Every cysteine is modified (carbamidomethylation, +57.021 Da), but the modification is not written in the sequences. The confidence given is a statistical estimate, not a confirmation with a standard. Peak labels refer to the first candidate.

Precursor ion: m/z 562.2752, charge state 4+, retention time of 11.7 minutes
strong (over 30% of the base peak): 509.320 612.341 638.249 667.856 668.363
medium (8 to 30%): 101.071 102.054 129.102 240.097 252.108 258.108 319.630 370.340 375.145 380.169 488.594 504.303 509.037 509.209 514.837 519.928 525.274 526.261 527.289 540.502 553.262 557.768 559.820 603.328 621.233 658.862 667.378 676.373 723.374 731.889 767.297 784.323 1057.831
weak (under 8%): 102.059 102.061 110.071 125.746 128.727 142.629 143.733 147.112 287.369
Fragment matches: imm. Q = 101.071, imm. E = 102.054, imm. H = 110.071, y1-H2O = 129.102, y1 = 147.112, int. QE-H2O = 240.097, b2 = 252.108, int. QE = 258.108, b5++ = 319.630, b6-H2O++ = 375.145, b3 = 380.169, y8++ = 504.303, b4 = 509.209, y4 = 509.320, prec-H2O++++ = 557.768, y9-H2O++ = 559.820, y10-H2O++ = 603.328, y10++ = 612.341, b5-NH3 = 621.233, b5 = 638.249, y11-NH3++ = 667.856, y11-NH3++ M+1 = 668.363, y11++ = 676.373, y12-NH3++ = 731.889, b6 = 767.297
Call: NHQEEEQQSEEKLQPHKK
Confidence in the match: 0.99
Modified residues: none
Elemental formula: C93H148N30O35
Monoisotopic mass: 2245.0723 Da
Bond coverage: 10 of 17
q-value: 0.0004
From protein: Coiled-coil domain-containing protein 200 (CCDC200, A0A1B0GVQ3)
Organism: Homo sapiens
Precursor neutral mass: 2245.072 Da

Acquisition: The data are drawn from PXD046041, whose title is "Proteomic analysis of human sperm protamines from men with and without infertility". Source organism: Homo sapiens. Recorded for this sample: material: sperm; extract: acid-extracted protamines, gel bands of protamine 1 and 2. The protease used was trypsin. Instrument = Orbitrap Fusion Lumos.